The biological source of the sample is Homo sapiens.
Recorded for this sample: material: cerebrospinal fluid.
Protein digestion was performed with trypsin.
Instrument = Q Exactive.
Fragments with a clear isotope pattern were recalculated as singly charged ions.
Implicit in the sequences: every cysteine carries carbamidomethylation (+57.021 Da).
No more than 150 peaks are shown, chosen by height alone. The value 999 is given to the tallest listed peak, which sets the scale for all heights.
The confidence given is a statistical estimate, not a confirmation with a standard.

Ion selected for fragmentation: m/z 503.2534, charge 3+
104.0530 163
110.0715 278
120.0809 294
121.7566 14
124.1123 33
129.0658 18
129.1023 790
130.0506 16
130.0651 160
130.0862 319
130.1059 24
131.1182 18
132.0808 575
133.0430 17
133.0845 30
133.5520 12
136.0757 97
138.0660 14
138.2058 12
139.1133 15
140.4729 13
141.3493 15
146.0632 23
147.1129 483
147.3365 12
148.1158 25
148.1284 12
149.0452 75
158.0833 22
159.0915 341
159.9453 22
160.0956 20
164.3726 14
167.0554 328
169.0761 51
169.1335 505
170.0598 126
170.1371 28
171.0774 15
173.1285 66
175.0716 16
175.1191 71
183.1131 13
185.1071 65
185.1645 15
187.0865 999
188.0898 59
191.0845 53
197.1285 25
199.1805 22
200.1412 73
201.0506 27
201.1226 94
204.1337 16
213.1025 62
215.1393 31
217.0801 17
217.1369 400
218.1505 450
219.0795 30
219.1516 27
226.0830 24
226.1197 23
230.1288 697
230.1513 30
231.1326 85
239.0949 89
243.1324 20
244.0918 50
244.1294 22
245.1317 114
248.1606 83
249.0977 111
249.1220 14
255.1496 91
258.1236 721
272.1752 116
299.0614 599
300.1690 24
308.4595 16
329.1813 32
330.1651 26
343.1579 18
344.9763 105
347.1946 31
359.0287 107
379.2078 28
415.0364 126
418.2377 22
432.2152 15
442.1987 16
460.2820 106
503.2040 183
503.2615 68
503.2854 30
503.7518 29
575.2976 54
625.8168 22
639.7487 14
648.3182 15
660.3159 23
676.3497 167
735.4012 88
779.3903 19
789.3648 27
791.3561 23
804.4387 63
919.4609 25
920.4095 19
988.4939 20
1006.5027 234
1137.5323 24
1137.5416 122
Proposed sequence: AWLMSDKTDLEAK
Match confidence: very high, 98%
Elemental formula: C66H106N16O22S
Theoretical neutral mass: 1506.7388 Da
Mass error: -0.3 ppm
Bonds covered: 11 of 12
Protein: Mannosyl-oligosaccharide 1,2-alpha-mannosidase IA (MAN1A1, P33908)
Taxon: Homo sapiens
Residues whose order the peaks leave open: A1-W2
Peak identities: y1-H2O at 129.1023, b2 at 258.1236, a2 at 230.1288, y1 at 147.1129, y2 at 218.1505, imm. W at 159.0915, y1-NH3 at 130.0862, y9 at 1006.5027, y6 at 676.3497, imm. M at 104.0530, y10 at 1137.5416, y4 at 460.2820, y2-NH3 at 201.1226, a2 iso1 at 231.1326, y7 at 804.4387, y5 at 575.2976, y3-H2O at 329.1813, y3 at 347.1946, y2 iso1 at 219.1516, y3-NH3 at 330.1651, y8 at 919.4609, y1 iso1 at 148.1158, y11²⁺ at 625.8168, imm. W iso1 at 160.0956, y9-H2O at 988.4939